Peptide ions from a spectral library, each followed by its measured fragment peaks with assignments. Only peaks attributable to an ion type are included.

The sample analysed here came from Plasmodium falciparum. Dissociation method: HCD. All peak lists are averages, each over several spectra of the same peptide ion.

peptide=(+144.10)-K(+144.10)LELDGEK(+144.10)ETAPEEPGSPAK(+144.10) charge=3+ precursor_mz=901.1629
823.9687 (100%) (b11++)
1055.5487 (77%) (y9)
895.4932 (63%) (precursor-NH3+++)
1001.5380 (58%) (b14++)
907.9720 (53%) (y15++)
700.4109 (53%) (y6)
887.5429 (37%) (b5)
895.1607 (33%) (precursor-H2O+++)
737.9250 (23%) (b9++)
788.9540 (18%) (b10++ isotope)
459.3035 (17%) (y3)
1126.5878 (15%) (y10)
814.9401 (13%) (y13++)
1113.0872 (12%) (b17-H2O++)
788.4525 (12%) (b10++)
829.4525 (10%) (y7)
1086.5468 (10%) (y18++)
937.0131 (10%) (b13++)
528.2772 (10%) (y9++)
1143.0970 (10%) (y19++)
1022.0255 (9%) (y17++)
673.4073 (9%) (b8++)
145.1093 (7%) (tag ion)
291.2130 (7%) (y1)
Certainty: very high, 99%